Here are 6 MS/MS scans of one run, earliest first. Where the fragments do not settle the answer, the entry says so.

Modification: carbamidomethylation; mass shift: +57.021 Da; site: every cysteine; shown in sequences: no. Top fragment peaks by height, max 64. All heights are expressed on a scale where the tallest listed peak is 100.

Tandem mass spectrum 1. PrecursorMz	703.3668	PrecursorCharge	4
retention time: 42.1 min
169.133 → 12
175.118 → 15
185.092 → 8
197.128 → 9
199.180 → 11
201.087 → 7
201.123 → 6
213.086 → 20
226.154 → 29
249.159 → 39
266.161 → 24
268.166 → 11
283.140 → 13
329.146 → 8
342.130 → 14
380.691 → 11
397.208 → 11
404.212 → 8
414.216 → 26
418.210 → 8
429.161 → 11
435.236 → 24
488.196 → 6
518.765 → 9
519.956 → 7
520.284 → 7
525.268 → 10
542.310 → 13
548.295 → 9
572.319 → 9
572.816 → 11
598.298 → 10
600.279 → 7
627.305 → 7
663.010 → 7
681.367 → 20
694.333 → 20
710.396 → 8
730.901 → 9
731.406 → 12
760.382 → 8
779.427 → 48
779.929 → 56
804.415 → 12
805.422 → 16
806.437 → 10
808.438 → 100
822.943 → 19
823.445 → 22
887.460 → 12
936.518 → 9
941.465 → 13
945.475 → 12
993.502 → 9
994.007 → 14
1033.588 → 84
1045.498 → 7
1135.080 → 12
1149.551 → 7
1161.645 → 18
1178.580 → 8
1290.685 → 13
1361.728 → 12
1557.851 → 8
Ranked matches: {"YIHKPANPDESPVAEQPKPLYPYR isolated at M+1": "99%"}
Calculated monoisotopic mass: 2808.4235 Da
Assignments:
169.133,int. PV-CO
175.118,y1
185.092,int. SP
197.128,int. PV
201.087,int. AE
213.086,int. PD
226.154,int. KP
249.159,a2
266.161,int. HK
268.166,int. PVA
283.140,int. PAN
329.146,int. AEQ
342.130,int. PDE
397.208,int. PVAE
404.212,b7-NH3(2+)
414.216,b3
418.210,b11(3+)
429.161,int. PDES
435.236,y3
518.765,b9(2+)
519.956,y13(3+)
525.268,int. PVAEQ
542.310,b4
572.816,y9-NH3(2+)
598.298,y4
681.367,y11(2+)
710.396,b6
730.901,y12(2+)
731.406,y12(2+) 13C
760.382,b14(2+)
779.427,y13(2+)
779.929,y13(2+) 13C
806.437,b7-H2O
808.438,y6
822.943,y14(2+)
823.445,y14(2+) 13C
887.460,y15(2+)
993.502,y17(2+)
994.007,y17(2+) 13C
1033.588,y8
1161.645,y9
1290.685,y10
1361.728,y11
1557.851,y13

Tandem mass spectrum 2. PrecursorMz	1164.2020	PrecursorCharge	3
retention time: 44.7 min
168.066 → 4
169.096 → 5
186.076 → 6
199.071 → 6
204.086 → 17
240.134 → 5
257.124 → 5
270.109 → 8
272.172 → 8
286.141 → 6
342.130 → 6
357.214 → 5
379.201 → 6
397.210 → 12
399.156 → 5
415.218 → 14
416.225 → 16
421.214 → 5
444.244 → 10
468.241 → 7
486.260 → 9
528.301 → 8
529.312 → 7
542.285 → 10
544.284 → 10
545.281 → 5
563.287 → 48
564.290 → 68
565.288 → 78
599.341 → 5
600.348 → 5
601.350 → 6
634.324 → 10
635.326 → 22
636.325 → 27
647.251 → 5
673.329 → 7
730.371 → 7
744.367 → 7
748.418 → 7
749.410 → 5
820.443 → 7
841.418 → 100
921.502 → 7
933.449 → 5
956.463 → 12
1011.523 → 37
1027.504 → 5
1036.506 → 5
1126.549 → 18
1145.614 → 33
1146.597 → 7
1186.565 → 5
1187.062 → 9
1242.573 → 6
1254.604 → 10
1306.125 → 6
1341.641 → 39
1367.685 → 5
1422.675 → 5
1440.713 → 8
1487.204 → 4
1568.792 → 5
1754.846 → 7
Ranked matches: {"ASEETESQQQWDTSKGEQVSQN[Deamidated]GLPAEQGSPR isolated at M+1": "90%"}
Calculated monoisotopic mass: 3488.5564 Da
Assignments:
270.109,b3-H2O
272.172,y2
286.141,int. N[Deamidated]GL
399.156,b4-H2O
416.225,y4
421.214,y8(2+)
544.284,y5
647.251,b6
673.329,y6
744.367,y7
841.418,y8
933.449,y18-NH3(2+)
1011.523,y10
1027.504,y20-NH3(2+)
1126.549,y11
1186.565,y22(2+)
1187.062,y22(2+) 13C
1254.604,y12
1341.641,y13
1440.713,y14
1754.846,y17

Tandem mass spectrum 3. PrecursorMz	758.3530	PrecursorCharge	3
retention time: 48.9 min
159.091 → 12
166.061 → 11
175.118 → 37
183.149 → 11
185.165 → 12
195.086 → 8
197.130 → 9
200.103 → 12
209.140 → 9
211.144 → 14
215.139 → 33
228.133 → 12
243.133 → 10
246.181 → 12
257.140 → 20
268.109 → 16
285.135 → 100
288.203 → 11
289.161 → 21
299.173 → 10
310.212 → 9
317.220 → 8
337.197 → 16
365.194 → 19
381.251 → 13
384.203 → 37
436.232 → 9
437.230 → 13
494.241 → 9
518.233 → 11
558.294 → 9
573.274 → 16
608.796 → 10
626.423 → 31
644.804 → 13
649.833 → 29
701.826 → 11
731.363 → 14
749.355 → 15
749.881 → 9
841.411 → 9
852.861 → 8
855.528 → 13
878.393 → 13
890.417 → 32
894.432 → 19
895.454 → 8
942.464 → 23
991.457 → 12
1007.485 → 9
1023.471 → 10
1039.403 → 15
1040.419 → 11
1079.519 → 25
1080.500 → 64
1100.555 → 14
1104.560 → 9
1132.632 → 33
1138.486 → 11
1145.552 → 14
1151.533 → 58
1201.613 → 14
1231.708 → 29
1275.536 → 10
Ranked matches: {"EIINVGHSFHVNYEDNDNR isolated at M+1": "70%"}
Assignments:
175.118,y1
215.139,a2
243.133,b2
289.161,y2
518.233,y4
1039.403,y8
1138.486,y9
1275.536,y10

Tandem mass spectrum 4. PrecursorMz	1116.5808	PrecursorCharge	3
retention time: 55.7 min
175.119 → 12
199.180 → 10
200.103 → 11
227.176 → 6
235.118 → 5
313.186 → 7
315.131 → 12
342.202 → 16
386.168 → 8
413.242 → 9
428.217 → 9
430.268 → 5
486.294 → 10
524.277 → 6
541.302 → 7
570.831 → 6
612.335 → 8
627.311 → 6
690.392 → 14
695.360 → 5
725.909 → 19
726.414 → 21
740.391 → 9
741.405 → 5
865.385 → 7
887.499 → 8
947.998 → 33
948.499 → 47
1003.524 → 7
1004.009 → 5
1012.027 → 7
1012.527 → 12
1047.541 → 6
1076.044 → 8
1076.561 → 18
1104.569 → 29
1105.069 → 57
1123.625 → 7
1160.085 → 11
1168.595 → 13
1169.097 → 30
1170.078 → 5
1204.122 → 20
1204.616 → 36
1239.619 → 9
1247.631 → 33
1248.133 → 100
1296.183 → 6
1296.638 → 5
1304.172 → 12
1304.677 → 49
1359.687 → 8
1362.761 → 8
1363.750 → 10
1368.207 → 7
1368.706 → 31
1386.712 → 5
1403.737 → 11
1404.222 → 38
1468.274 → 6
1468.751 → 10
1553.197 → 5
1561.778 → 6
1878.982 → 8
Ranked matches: {"LLDAQAQLSAQGGAQPSMEAPAAPRPTATQLTR isolated at M+1": "95%"}
Calculated monoisotopic mass: 3345.7099 Da
Assignments:
175.119,y1
199.180,a2
227.176,b2
313.186,int. AQL
315.131,int. DAQ
342.202,b3
386.168,int. DAQA
413.242,b4
428.217,int. LDAQ
524.277,b5-NH3
541.302,b5
570.831,y10(2+)
612.335,b6
690.392,y13(2+)
725.909,y14(2+)
726.414,y14(2+) 13C
740.391,b7
887.499,y8
947.998,y18(2+)
948.499,y18(2+) 13C
1003.524,y19-NH3(2+)
1012.027,y19(2+)
1012.527,y19(2+) 13C
1047.541,y20(2+)
1076.044,y21(2+)
1104.569,y22(2+)
1105.069,y22(2+) 13C
1123.625,y10-NH3
1160.085,y23-NH3(2+)
1168.595,y23(2+)
1169.097,y23(2+) 13C
1204.122,y24(2+)
1204.616,y24(2+) 13C
1247.631,y25(2+)
1248.133,y25(2+) 13C
1304.172,y26(2+)
1304.677,y26(2+) 13C
1359.687,y27-NH3(2+)
1362.761,y13-NH3
1368.207,y27(2+)
1368.706,y27(2+) 13C
1403.737,y28(2+)

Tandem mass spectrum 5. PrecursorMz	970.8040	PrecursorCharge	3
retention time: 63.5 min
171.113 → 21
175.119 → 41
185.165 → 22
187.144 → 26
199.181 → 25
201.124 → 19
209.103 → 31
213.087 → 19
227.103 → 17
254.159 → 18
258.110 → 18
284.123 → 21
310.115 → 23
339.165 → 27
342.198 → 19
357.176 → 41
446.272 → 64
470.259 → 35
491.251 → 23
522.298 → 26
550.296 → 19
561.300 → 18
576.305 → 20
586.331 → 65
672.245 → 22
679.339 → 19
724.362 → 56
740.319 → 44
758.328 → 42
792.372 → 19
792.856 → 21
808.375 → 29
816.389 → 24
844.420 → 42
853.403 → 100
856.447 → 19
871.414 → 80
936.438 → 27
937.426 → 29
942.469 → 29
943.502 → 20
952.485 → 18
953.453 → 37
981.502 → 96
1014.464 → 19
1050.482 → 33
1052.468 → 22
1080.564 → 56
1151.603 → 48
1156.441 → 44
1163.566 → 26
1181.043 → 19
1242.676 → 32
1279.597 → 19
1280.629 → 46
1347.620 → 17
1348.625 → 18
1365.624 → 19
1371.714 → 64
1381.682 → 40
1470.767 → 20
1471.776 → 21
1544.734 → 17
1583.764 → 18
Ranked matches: {"LLDAHEEQNIDSYTEAVKEYDAISR isolated at M+1": "99%"}
Calculated monoisotopic mass: 2908.3727 Da
Assignments:
171.113,int. AV
175.119,y1
199.181,a2
201.124,int. IS
209.103,int. AH
258.110,int. EQ
342.198,b3
446.272,y4
491.251,y8(2+)
522.298,a5
550.296,b5
561.300,y5
576.305,y10(2+)
679.339,b6
724.362,y6
808.375,b7
816.389,y14(2+)
853.403,y7
936.438,b8
981.502,y8
1050.482,b9
1080.564,y9
1151.603,y10
1163.566,b10
1347.620,b12-H2O
1348.625,b12-H2O 13C
1365.624,b12
1381.682,y12

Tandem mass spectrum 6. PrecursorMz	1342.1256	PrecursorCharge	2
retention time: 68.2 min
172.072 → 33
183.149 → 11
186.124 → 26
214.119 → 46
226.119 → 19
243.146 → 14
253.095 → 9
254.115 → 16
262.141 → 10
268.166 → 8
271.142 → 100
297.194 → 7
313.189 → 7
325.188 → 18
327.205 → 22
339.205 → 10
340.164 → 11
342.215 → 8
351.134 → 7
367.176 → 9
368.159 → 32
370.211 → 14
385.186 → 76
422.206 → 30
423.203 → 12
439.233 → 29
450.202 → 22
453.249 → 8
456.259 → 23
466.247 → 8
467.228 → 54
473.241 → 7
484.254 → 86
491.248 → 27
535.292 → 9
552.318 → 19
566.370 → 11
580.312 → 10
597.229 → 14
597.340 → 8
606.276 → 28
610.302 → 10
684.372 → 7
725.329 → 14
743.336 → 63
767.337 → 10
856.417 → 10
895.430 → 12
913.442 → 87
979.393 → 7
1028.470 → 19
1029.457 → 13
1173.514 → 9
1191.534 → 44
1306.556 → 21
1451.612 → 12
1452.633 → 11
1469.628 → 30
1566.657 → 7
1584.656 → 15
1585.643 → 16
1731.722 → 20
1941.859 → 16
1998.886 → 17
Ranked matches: {"NGVNVISGPIFDYDYDGLHDTQDK isolated at M+1": "99%"}
Calculated monoisotopic mass: 2681.2245 Da
Assignments:
172.072,b2
186.124,int. VN-CO
214.119,int. VN
243.146,a3
253.095,int. HD
254.115,b3-NH3
262.141,y2
268.166,int. GPI
271.142,b3
313.189,int. VNV
327.205,int. NVI
367.176,b4-H2O
368.159,b4-NH3
370.211,int. GVNV
385.186,b4
423.203,int. DGLH
456.259,a5
466.247,b5-H2O
467.228,b5-NH3
473.241,y4-H2O
484.254,b5
491.248,y4
580.312,b6-NH3
597.340,b6
606.276,y5
684.372,b7
725.329,y6-H2O
743.336,y6
856.417,y7
895.430,y8-H2O
913.442,y8
1028.470,y9
1173.514,y10-H2O
1191.534,y10
1306.556,y11
1451.612,y12-H2O
1469.628,y12
1566.657,y13-H2O
1584.656,y13
1731.722,y14
1941.859,y16
1998.886,y17

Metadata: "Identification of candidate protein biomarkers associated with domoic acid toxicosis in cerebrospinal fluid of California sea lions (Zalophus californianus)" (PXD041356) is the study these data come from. The origin of the sample is Zalophus californianus. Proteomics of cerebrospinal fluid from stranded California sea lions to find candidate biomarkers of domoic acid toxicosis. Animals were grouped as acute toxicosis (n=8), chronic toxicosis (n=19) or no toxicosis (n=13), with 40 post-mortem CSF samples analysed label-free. Recorded for this sample: material: cerebrospinal fluid; setting: stranded animals in rehabilitation, collected post-mortem. Digested with trypsin. MS used: Orbitrap Fusion Lumos.